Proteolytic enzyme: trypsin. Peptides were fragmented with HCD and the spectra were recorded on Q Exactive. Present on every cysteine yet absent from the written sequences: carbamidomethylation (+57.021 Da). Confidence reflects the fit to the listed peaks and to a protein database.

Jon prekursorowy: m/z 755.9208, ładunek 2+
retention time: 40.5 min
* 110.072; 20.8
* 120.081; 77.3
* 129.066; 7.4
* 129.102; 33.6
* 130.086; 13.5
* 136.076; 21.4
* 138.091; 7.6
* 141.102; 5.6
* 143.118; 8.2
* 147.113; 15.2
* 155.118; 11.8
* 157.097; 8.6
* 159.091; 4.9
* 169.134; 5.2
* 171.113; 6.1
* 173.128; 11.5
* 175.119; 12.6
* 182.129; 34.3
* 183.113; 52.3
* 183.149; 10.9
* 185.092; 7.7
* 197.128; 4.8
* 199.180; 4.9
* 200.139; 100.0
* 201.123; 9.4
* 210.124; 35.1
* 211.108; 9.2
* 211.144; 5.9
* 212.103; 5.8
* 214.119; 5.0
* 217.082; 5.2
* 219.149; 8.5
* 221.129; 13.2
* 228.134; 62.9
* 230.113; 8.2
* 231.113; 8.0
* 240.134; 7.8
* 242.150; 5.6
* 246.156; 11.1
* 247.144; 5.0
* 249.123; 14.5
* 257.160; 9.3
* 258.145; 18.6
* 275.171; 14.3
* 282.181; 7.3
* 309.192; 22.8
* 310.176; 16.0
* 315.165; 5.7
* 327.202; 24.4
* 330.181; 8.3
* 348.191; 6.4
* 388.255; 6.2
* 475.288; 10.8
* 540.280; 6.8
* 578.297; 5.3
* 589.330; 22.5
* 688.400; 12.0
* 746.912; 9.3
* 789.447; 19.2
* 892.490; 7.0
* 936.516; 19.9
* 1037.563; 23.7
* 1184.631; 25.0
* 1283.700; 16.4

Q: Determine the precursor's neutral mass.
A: 1509.827 Da. Working: subtract the proton mass 1.00728 from the m/z, then multiply by 2.

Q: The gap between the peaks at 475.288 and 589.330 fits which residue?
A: The observed gap, 114.042, agrees with the residue mass of asparagine (N), 114.043.

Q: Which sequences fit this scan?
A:
1) QVVFTFTVNSIQK, probability 0.99

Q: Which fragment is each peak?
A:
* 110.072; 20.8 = none
* 120.081; 77.3 = imm. F
* 129.066; 7.4 = none
* 129.102; 33.6 = y1-H2O
* 130.086; 13.5 = y1-NH3
* 136.076; 21.4 = none
* 138.091; 7.6 = none
* 141.102; 5.6 = none
* 143.118; 8.2 = none
* 147.113; 15.2 = y1
* 155.118; 11.8 = none
* 157.097; 8.6 = none
* 159.091; 4.9 = none
* 169.134; 5.2 = none
* 171.113; 6.1 = none
* 173.128; 11.5 = internal TV-CO
* 175.119; 12.6 = none
* 182.129; 34.3 = none
* 183.113; 52.3 = internal TV-H2O
* 183.149; 10.9 = none
* 185.092; 7.7 = none
* 197.128; 4.8 = none
* 199.180; 4.9 = none
* 200.139; 100.0 = a2
* 201.123; 9.4 = internal TV
* 210.124; 35.1 = b2-H2O
* 211.108; 9.2 = b2-NH3
* 211.144; 5.9 = none
* 212.103; 5.8 = none
* 214.119; 5.0 = internal VN
* 217.082; 5.2 = none
* 219.149; 8.5 = internal VF-CO
* 221.129; 13.2 = internal FT-CO
* 228.134; 62.9 = b2
* 230.113; 8.2 = none
* 231.113; 8.0 = internal FT-H2O
* 240.134; 7.8 = none
* 242.150; 5.6 = internal IQ
* 246.156; 11.1 = none
* 247.144; 5.0 = internal VF
* 249.123; 14.5 = internal FT
* 257.160; 9.3 = y2-H2O
* 258.145; 18.6 = y2-NH3
* 275.171; 14.3 = y2
* 282.181; 7.3 = none
* 309.192; 22.8 = b3-H2O
* 310.176; 16.0 = b3-NH3
* 315.165; 5.7 = internal TVN
* 327.202; 24.4 = b3
* 330.181; 8.3 = internal VFT-H2O
* 348.191; 6.4 = internal VFT
* 388.255; 6.2 = y3
* 475.288; 10.8 = y4
* 540.280; 6.8 = none
* 578.297; 5.3 = none
* 589.330; 22.5 = y5
* 688.400; 12.0 = y6
* 746.912; 9.3 = p-H2O^2
* 789.447; 19.2 = y7
* 892.490; 7.0 = none
* 936.516; 19.9 = y8
* 1037.563; 23.7 = y9
* 1184.631; 25.0 = y10
* 1283.700; 16.4 = y11

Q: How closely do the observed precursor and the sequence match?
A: Against the calculated m/z of 755.9168, the error is +5.2 ppm.